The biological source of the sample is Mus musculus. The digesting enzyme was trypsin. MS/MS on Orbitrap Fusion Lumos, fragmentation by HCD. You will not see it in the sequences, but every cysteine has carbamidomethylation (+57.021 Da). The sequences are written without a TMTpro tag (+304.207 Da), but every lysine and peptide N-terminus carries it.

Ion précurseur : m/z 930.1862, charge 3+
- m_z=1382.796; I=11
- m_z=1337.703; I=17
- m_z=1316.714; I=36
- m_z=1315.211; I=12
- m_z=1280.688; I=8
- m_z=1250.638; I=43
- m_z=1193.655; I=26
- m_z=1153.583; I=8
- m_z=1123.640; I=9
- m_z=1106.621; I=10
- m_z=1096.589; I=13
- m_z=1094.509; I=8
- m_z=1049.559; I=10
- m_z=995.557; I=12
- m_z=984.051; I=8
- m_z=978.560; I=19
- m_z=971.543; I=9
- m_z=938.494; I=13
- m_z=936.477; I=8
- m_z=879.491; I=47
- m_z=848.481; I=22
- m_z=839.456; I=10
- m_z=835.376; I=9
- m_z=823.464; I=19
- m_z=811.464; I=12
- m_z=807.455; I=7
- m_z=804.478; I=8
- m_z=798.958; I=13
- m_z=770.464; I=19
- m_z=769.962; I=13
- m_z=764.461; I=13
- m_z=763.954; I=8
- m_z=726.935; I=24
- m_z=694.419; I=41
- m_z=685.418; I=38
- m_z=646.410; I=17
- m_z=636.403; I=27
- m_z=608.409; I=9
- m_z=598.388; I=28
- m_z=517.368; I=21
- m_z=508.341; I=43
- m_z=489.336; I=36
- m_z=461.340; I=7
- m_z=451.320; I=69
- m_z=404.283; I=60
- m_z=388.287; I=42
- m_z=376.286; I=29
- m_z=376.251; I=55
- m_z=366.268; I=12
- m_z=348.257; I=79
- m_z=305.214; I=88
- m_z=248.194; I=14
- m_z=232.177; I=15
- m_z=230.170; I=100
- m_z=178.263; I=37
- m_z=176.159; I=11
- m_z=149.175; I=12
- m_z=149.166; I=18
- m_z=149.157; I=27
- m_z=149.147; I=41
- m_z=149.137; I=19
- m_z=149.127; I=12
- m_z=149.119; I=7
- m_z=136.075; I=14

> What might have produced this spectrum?
1. ALFQDVQKPSQDEWGK: 99%

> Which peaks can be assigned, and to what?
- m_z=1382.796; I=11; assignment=none
- m_z=1337.703; I=17; assignment=none
- m_z=1316.714; I=36; assignment=none
- m_z=1315.211; I=12; assignment=none
- m_z=1280.688; I=8; assignment=none
- m_z=1250.638; I=43; assignment=y8+
- m_z=1193.655; I=26; assignment=none
- m_z=1153.583; I=8; assignment=y7+
- m_z=1123.640; I=9; assignment=none
- m_z=1106.621; I=10; assignment=b7+
- m_z=1096.589; I=13; assignment=none
- m_z=1094.509; I=8; assignment=none
- m_z=1049.559; I=10; assignment=none
- m_z=995.557; I=12; assignment=none
- m_z=984.051; I=8; assignment=none
- m_z=978.560; I=19; assignment=b6+
- m_z=971.543; I=9; assignment=none
- m_z=938.494; I=13; assignment=y5+
- m_z=936.477; I=8; assignment=none
- m_z=879.491; I=47; assignment=b5+
- m_z=848.481; I=22; assignment=none
- m_z=839.456; I=10; assignment=none
- m_z=835.376; I=9; assignment=none
- m_z=823.464; I=19; assignment=y4+
- m_z=811.464; I=12; assignment=none
- m_z=807.455; I=7; assignment=none
- m_z=804.478; I=8; assignment=none
- m_z=798.958; I=13; assignment=none
- m_z=770.464; I=19; assignment=b8++ isotope
- m_z=769.962; I=13; assignment=b8++
- m_z=764.461; I=13; assignment=b4+
- m_z=763.954; I=8; assignment=none
- m_z=726.935; I=24; assignment=none
- m_z=694.419; I=41; assignment=y3+
- m_z=685.418; I=38; assignment=none
- m_z=646.410; I=17; assignment=none
- m_z=636.403; I=27; assignment=b3+
- m_z=608.409; I=9; assignment=a3+
- m_z=598.388; I=28; assignment=none
- m_z=517.368; I=21; assignment=none
- m_z=508.341; I=43; assignment=y2+
- m_z=489.336; I=36; assignment=b2+
- m_z=461.340; I=7; assignment=a2+
- m_z=451.320; I=69; assignment=y1+
- m_z=404.283; I=60; assignment=none
- m_z=388.287; I=42; assignment=none
- m_z=376.286; I=29; assignment=none
- m_z=376.251; I=55; assignment=b1+
- m_z=366.268; I=12; assignment=none
- m_z=348.257; I=79; assignment=a1+
- m_z=305.214; I=88; assignment=cleaved tag
- m_z=248.194; I=14; assignment=none
- m_z=232.177; I=15; assignment=none
- m_z=230.170; I=100; assignment=none
- m_z=178.263; I=37; assignment=none
- m_z=176.159; I=11; assignment=none
- m_z=149.175; I=12; assignment=none
- m_z=149.166; I=18; assignment=none
- m_z=149.157; I=27; assignment=none
- m_z=149.147; I=41; assignment=none
- m_z=149.137; I=19; assignment=none
- m_z=149.127; I=12; assignment=none
- m_z=149.119; I=7; assignment=none
- m_z=136.075; I=14; assignment=none
Apparently also in the isolation window: VIEGTKTDGSPTFYSFK (3+), giving b2+ 517.368, y2+ 598.388, b3+ 646.410, y3+ 685.418, b5+ 804.478, y4+ 848.481, y5+ 995.557, y7+ 1193.655, y8+ 1280.688, y9+ 1337.703